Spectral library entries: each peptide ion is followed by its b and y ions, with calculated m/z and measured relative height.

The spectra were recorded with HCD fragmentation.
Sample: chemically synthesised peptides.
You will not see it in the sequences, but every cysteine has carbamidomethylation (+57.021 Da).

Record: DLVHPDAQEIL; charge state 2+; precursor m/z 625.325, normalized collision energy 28
mz: 132.1019, height: 13, ann: y1
mz: 229.1183, height: 7, ann: b2
mz: 245.1860, height: 19, ann: y2
mz: 328.1867, height: 1, ann: b3
mz: 374.2286, height: 1, ann: y3
mz: 374.6848, height: 1, ann: b7^2
mz: 438.7141, height: 12, ann: b8^2
mz: 465.2456, height: 15, ann: b4
mz: 502.2871, height: 1, ann: y4
mz: 503.2354, height: 20, ann: b9^2
mz: 559.7775, height: 1, ann: b10^2
mz: 562.2984, height: 1, ann: b5
mz: 677.3253, height: 3, ann: b6
mz: 748.3624, height: 10, ann: b7
mz: 785.4039, height: 1, ann: y7
mz: 876.4210, height: 27, ann: b8
mz: 922.4629, height: 1, ann: y8
mz: 1005.4636, height: 100, ann: b9
mz: 1021.5313, height: 1, ann: y9
mz: 1118.5476, height: 10, ann: b10

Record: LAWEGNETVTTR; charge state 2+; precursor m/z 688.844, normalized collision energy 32
mz: 175.1190, height: 15, ann: y1
mz: 185.1284, height: 11, ann: b2
mz: 276.1666, height: 6, ann: y2
mz: 371.2078, height: 9, ann: b3
mz: 377.2143, height: 18, ann: y3
mz: 476.2827, height: 8, ann: y4
mz: 500.2504, height: 5, ann: b4
mz: 557.2719, height: 1, ann: b5
mz: 577.3304, height: 24, ann: y5
mz: 596.7833, height: 6, ann: y10^2
mz: 706.3730, height: 13, ann: y6
mz: 820.4159, height: 15, ann: y7
mz: 877.4374, height: 100, ann: y8
mz: 1006.4800, height: 65, ann: y9
mz: 1192.5593, height: 22, ann: y10
mz: 1263.5964, height: 9, ann: y11

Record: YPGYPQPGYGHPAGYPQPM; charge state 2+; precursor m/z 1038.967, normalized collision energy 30
mz: 150.0583, height: 3, ann: y1
mz: 247.1111, height: 100, ann: y2
mz: 261.1234, height: 13, ann: b2
mz: 318.1448, height: 69, ann: b3
mz: 375.1697, height: 2, ann: y3
mz: 472.2224, height: 33, ann: y4
mz: 481.2082, height: 35, ann: b4
mz: 527.7424, height: 1, ann: y10^2
mz: 578.2609, height: 2, ann: b5
mz: 609.2723, height: 7, ann: b11^2
mz: 609.2740, height: 7, ann: y11^2
mz: 635.2858, height: 5, ann: y5
mz: 657.7988, height: 1, ann: b12^2
mz: 686.3112, height: 2, ann: y13^2
mz: 692.3073, height: 1, ann: y6
mz: 693.3173, height: 4, ann: b13^2
mz: 706.3195, height: 16, ann: b6
mz: 721.8280, height: 9, ann: b14^2
mz: 763.3444, height: 1, ann: y7
mz: 798.8668, height: 4, ann: y15^2
mz: 803.3597, height: 13, ann: b15^2
mz: 803.3723, height: 13, ann: b7
mz: 851.8860, height: 1, ann: b16^2
mz: 860.3937, height: 25, ann: b8
mz: 860.3971, height: 25, ann: y8
mz: 915.9153, height: 10, ann: b17^2
mz: 957.4356, height: 5, ann: y18^2
mz: 964.4418, height: 1, ann: b18^2
mz: 997.4560, height: 2, ann: y9
mz: 1023.4570, height: 2, ann: b9
mz: 1054.4774, height: 7, ann: y10
mz: 1080.4785, height: 2, ann: b10
mz: 1217.5375, height: 17, ann: b11
mz: 1217.5408, height: 17, ann: y11
mz: 1274.5623, height: 2, ann: y12
mz: 1371.6150, height: 24, ann: y13
mz: 1385.6273, height: 3, ann: b13
mz: 1442.6488, height: 5, ann: b14
mz: 1596.7263, height: 15, ann: y15
mz: 1605.7122, height: 11, ann: b15
mz: 1816.8112, height: 1, ann: y17
mz: 1830.8235, height: 1, ann: b17

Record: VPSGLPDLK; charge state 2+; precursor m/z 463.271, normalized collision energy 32
mz: 147.1128, height: 16, ann: y1
mz: 197.1284, height: 12, ann: b2
mz: 260.1969, height: 61, ann: y2
mz: 284.1605, height: 2, ann: b3
mz: 341.1819, height: 2, ann: b4
mz: 375.2238, height: 2, ann: y3
mz: 413.7371, height: 100, ann: y8^2
mz: 454.2660, height: 10, ann: b5
mz: 472.2766, height: 38, ann: y4
mz: 585.3607, height: 2, ann: y5
mz: 642.3821, height: 21, ann: y6
mz: 666.3457, height: 5, ann: b7
mz: 729.4141, height: 64, ann: y7
mz: 779.4298, height: 1, ann: b8
mz: 826.4669, height: 19, ann: y8

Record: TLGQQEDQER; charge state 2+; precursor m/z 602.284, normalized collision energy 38
mz: 175.1190, height: 39, ann: y1
mz: 215.1390, height: 32, ann: b2
mz: 304.1616, height: 10, ann: y2
mz: 432.2201, height: 33, ann: y3
mz: 547.2471, height: 31, ann: y4
mz: 676.2897, height: 36, ann: y5
mz: 804.3483, height: 46, ann: y6
mz: 989.4283, height: 100, ann: y8

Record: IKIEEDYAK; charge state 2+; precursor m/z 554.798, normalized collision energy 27
mz: 147.1128, height: 4, ann: y1
mz: 218.1499, height: 2, ann: y2
mz: 242.1863, height: 23, ann: b2
mz: 355.2704, height: 8, ann: b3
mz: 381.2133, height: 8, ann: y3
mz: 434.2083, height: 1, ann: y7^2
mz: 484.3130, height: 1, ann: b4
mz: 496.2402, height: 3, ann: y4
mz: 498.2558, height: 49, ann: y8^2
mz: 613.3555, height: 1, ann: b5
mz: 625.2828, height: 7, ann: y5
mz: 728.3825, height: 4, ann: b6
mz: 754.3254, height: 25, ann: y6
mz: 867.4094, height: 100, ann: y7
mz: 891.4458, height: 1, ann: b7
mz: 962.4829, height: 3, ann: b8
mz: 995.5044, height: 6, ann: y8

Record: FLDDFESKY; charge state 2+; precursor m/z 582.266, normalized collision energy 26
mz: 182.0812, height: 8, ann: y1
mz: 261.1598, height: 32, ann: b2
mz: 310.1761, height: 6, ann: y2
mz: 376.1867, height: 7, ann: b3
mz: 397.2082, height: 12, ann: y3
mz: 452.1902, height: 1, ann: y7^2
mz: 491.2137, height: 5, ann: b4
mz: 491.7295, height: 1, ann: b8^2
mz: 508.7322, height: 3, ann: y8^2
mz: 526.2507, height: 6, ann: y4
mz: 638.2820, height: 2, ann: b5
mz: 673.3192, height: 10, ann: y5
mz: 767.3246, height: 3, ann: b6
mz: 788.3461, height: 12, ann: y6
mz: 854.3567, height: 2, ann: b7
mz: 903.3730, height: 100, ann: y7
mz: 982.4517, height: 3, ann: b8
mz: 1016.4571, height: 17, ann: y8

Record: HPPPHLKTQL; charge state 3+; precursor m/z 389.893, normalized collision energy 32
mz: 132.1019, height: 30, ann: y1
mz: 215.1159, height: 4, ann: b4^2
mz: 235.1190, height: 100, ann: b2
mz: 260.1605, height: 8, ann: y2
mz: 283.6453, height: 24, ann: b5^2
mz: 332.1717, height: 34, ann: b3
mz: 361.2082, height: 9, ann: y3
mz: 370.2267, height: 11, ann: y6^2
mz: 418.7531, height: 18, ann: y7^2
mz: 429.2245, height: 52, ann: b4
mz: 467.2794, height: 20, ann: y8^2
mz: 489.3031, height: 16, ann: y4
mz: 515.8058, height: 6, ann: y9^2
mz: 566.2834, height: 13, ann: b5
mz: 602.3872, height: 10, ann: y5
mz: 679.3674, height: 7, ann: b6
mz: 739.4461, height: 11, ann: y6
mz: 836.4988, height: 14, ann: y7
mz: 933.5516, height: 9, ann: y8

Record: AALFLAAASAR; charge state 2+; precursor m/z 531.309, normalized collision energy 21
mz: 143.0815, height: 7, ann: b2
mz: 175.1190, height: 2, ann: y1
mz: 246.1561, height: 6, ann: y2
mz: 256.1656, height: 42, ann: b3
mz: 330.1954, height: 2, ann: y7^2
mz: 333.1881, height: 19, ann: y3
mz: 403.2340, height: 37, ann: b4
mz: 403.7296, height: 9, ann: y8^2
mz: 404.2252, height: 34, ann: y4
mz: 460.2716, height: 29, ann: y9^2
mz: 475.2623, height: 51, ann: y5
mz: 495.7902, height: 1, ann: y10^2
mz: 516.3181, height: 35, ann: b5
mz: 546.2994, height: 100, ann: y6
mz: 587.3552, height: 23, ann: b6
mz: 658.3923, height: 13, ann: b7
mz: 659.3835, height: 73, ann: y7
mz: 729.4294, height: 7, ann: b8
mz: 806.4519, height: 48, ann: y8
mz: 816.4614, height: 2, ann: b9
mz: 919.5359, height: 8, ann: y9
mz: 990.5731, height: 1, ann: y10

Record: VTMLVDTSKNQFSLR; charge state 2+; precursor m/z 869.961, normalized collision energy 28
mz: 175.1190, height: 12, ann: y1
mz: 201.1234, height: 11, ann: b2
mz: 332.1638, height: 34, ann: b3
mz: 375.2350, height: 10, ann: y3
mz: 445.2479, height: 51, ann: b4
mz: 522.3035, height: 8, ann: y4
mz: 544.3163, height: 12, ann: b5
mz: 598.3069, height: 16, ann: y10^2
mz: 647.8411, height: 17, ann: y11^2
mz: 650.3621, height: 6, ann: y5
mz: 659.3433, height: 9, ann: b6
mz: 704.3832, height: 33, ann: y12^2
mz: 760.3909, height: 5, ann: b7
mz: 764.4050, height: 30, ann: y6
mz: 769.9034, height: 68, ann: y13^2
mz: 820.4272, height: 33, ann: y14^2
mz: 892.4999, height: 16, ann: y7
mz: 979.5320, height: 28, ann: y8
mz: 1080.5796, height: 40, ann: y9
mz: 1195.6066, height: 100, ann: y10
mz: 1217.6195, height: 6, ann: b11
mz: 1294.6750, height: 62, ann: y11
mz: 1407.7590, height: 13, ann: y12
mz: 1538.7996, height: 10, ann: y13

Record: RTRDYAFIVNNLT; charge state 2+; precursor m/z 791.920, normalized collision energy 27
mz: 233.1496, height: 5, ann: y2
mz: 414.2572, height: 3, ann: b3
mz: 455.7301, height: 6, ann: b7^2
mz: 512.2722, height: 18, ann: b8^2
mz: 529.2841, height: 48, ann: b4
mz: 560.3038, height: 4, ann: y5
mz: 561.8063, height: 18, ann: b9^2
mz: 618.8278, height: 15, ann: b10^2
mz: 675.8493, height: 100, ann: b11^2
mz: 732.3913, height: 83, ann: b12^2
mz: 763.3846, height: 3, ann: b6
mz: 1054.5568, height: 10, ann: y9
mz: 1122.6055, height: 4, ann: b9
mz: 1236.6484, height: 4, ann: b10